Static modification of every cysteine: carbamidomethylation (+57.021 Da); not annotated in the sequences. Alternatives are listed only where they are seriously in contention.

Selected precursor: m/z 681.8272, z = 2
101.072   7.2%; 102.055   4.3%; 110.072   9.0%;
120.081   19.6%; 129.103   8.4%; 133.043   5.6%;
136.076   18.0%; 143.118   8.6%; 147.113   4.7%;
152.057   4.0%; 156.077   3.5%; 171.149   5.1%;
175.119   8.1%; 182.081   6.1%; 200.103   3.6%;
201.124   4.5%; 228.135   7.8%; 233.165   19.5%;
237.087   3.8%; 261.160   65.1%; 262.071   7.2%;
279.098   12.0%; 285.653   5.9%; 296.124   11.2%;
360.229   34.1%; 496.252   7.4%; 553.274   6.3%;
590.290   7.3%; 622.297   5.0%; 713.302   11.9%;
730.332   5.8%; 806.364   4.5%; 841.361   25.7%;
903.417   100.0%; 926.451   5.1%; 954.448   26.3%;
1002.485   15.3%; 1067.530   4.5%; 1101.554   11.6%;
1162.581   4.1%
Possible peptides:
  HSSLAGCQIINY [0.99]
Mods: only the fixed ones
Monoisotopic mass: 1361.6398 Da
Error: +0.0 ppm
Intensity explained: 30%
Termini: one end was not made by the enzyme
Order not fixed by the main ion series: H1-A5
Annotated peaks:
101.072   7.2% imm(Q); 102.055   4.3% none; 110.072   9.0% imm(H);
120.081   19.6% none; 129.103   8.4% none; 133.043   5.6% imm(C(cam));
136.076   18.0% imm(Y); 143.118   8.6% none; 147.113   4.7% none;
152.057   4.0% none; 156.077   3.5% none; 171.149   5.1% none;
175.119   8.1% none; 182.081   6.1% y(1); 200.103   3.6% none;
201.124   4.5% none; 228.135   7.8% none; 233.165   19.5% none;
237.087   3.8% none; 261.160   65.1% none; 262.071   7.2% none;
279.098   12.0% y(2)-NH3; 285.653   5.9% none; 296.124   11.2% y(2);
360.229   34.1% none; 496.252   7.4% b(5); 553.274   6.3% b(6);
590.290   7.3% none; 622.297   5.0% none; 713.302   11.9% b(7);
730.332   5.8% none; 806.364   4.5% none; 841.361   25.7% b(8);
903.417   100.0% none; 926.451   5.1% a(9); 954.448   26.3% b(9);
1002.485   15.3% none; 1067.530   4.5% b(10); 1101.554   11.6% none;
1162.581   4.1% none

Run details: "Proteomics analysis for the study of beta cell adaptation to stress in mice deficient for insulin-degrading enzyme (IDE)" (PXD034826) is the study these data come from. The origin of the sample is Mus musculus. The sample: strain: NOD; material: pancreatic islets. The peptides result from digestion with trypsin. Acquired on timsTOF. Note that fragments of known charge are reported as if singly charged.